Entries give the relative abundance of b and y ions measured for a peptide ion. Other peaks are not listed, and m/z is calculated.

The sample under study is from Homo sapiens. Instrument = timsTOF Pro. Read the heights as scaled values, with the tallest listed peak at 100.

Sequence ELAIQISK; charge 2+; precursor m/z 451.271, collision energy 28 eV
659.409   100.0 y6
588.372   61.5 y5
772.493   45.9 y7
234.145   44.6 y2
314.171   30.7 b3
475.287   30.3 y4
347.229   28.6 y3

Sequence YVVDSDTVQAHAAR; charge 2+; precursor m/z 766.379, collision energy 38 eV
525.289   100.0 y5
246.156   88.9 y2
752.416   82.0 y7
454.252   78.6 y4
477.234   76.9 b4
1055.523   76.9 y10
853.464   69.2 y8
653.348   67.5 y6
968.491   57.3 y9
879.409   56.4 b8
1170.550   46.1 y11
1269.618   41.0 y12
1078.505   23.1 b10
1286.601   22.2 b12
362.207   8.5 b3

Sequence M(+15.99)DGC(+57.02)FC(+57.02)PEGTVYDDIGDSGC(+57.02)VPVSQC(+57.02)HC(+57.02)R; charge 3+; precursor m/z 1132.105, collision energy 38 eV
1162.988   100.0 y20 2+
522.229   89.9 y8 2+
1070.338   82.7 b9
809.830   79.2 y14 2+
424.169   73.4 y6 2+
480.122   72.7 b4
866.372   67.6 y15 2+
1191.499   66.2 y21 2+
627.190   63.3 b5
632.239   57.6 y4
1043.451   55.4 y8
1304.547   52.5 y23 2+
847.330   45.3 y6
787.221   36.0 b6
946.398   25.2 y7

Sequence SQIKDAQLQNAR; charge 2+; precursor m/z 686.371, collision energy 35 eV
329.182   100.0 b3
360.199   81.3 y3
643.341   80.0 b6
729.400   61.3 y6
1043.559   55.3 y9
1156.643   54.7 y10
771.400   46.7 b7
488.258   37.3 y4
1126.585   36.7 b10
800.437   34.7 y7
884.484   33.3 b8
915.464   33.3 y8